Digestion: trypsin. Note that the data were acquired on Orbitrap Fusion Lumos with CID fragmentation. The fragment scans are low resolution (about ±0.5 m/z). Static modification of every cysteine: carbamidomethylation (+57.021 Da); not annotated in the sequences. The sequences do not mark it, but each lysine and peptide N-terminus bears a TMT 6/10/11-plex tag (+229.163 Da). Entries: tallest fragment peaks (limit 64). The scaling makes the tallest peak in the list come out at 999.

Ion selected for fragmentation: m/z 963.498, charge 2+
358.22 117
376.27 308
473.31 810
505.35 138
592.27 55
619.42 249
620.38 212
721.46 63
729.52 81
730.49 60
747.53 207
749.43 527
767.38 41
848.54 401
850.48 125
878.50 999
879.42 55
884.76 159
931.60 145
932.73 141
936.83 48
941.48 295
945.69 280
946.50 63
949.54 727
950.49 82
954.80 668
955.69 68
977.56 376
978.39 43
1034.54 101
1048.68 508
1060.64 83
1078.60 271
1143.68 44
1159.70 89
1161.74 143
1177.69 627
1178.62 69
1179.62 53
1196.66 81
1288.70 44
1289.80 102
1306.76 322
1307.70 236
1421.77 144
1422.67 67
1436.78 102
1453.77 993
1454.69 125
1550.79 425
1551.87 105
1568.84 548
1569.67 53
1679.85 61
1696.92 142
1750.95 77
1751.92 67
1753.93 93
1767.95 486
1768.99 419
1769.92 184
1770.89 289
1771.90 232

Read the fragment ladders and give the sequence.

The uncharged mass of the precursor at m/z 963.498 (2+) is 1924.981 Da.

y series, reading in from the C-terminus, initial value water plus a proton (19.018):
y1 376.27: +357.25 = K(+229.16)
y2 505.35: +129.08 = E
y3 619.42: +114.07 = N
y4 747.53: +128.11 = Q
y5 848.54: +101.01 = T
y6 949.54: +101.00 = T
y7 1048.68: +99.14 = V
y8 1177.69: +129.01 = E
y9 1306.76: +129.07 = E
y10 1453.77: +147.01 = F
y11 1568.84: +115.07 = D
From the last y ion to the whole peptide (MH+): 357.15 = Q with the terminal +229.16

b ladder from the N-terminus, baseline proton = 1.007:
b1 358.22: +357.21 = Q with the terminal +229.16
b2 473.31: +115.09 = D
b3 620.38: +147.07 = F
b4 749.43: +129.05 = E
b5 878.50: +129.07 = E
b6 977.56: +99.06 = V
b7 1078.60: +101.04 = T
b8 1179.62: +101.02 = T
b9 1307.70: +128.08 = Q
b10 1421.77: +114.07 = N
b11 1550.79: +129.02 = E
Interval from the last b ion to the full peptide (MH+ less H2O): 357.19 = K(+229.16)

Calculated mass 1924.978 Da; matched peptide QDFEEVTTQNEK.

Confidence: 99%
What each peak is: 358.22: b1 | 376.27: y1 | 473.31: b2 | 505.35: y2 | 592.27: a3 | 619.42: y3 | 620.38: b3 | 721.46: a4 | 729.52: y4-H2O | 747.53: y4 | 749.43: b4 | 848.54: y5 | 850.48: a5 | 878.50: b5 | 879.42: b5 13C | 931.60: y6-H2O | 949.54: y6 | 950.49: y6 13C | 954.80: precursor-H2O^2+ | 977.56: b6 | 978.39: b6 13C | 1048.68: y7 | 1060.64: b7-H2O | 1078.60: b7 | 1159.70: y8-H2O | 1161.74: b8-H2O | 1177.69: y8 | 1178.62: y8 13C | 1179.62: b8 | 1288.70: y9-H2O | 1289.80: y9-NH3 or b9-H2O | 1306.76: y9 | 1307.70: b9 | 1421.77: b10 | 1422.67: b10 13C | 1436.78: y10-NH3 | 1453.77: y10 | 1454.69: y10 13C | 1550.79: b11 | 1551.87: b11 13C | 1568.84: y11 | 1569.67: y11 13C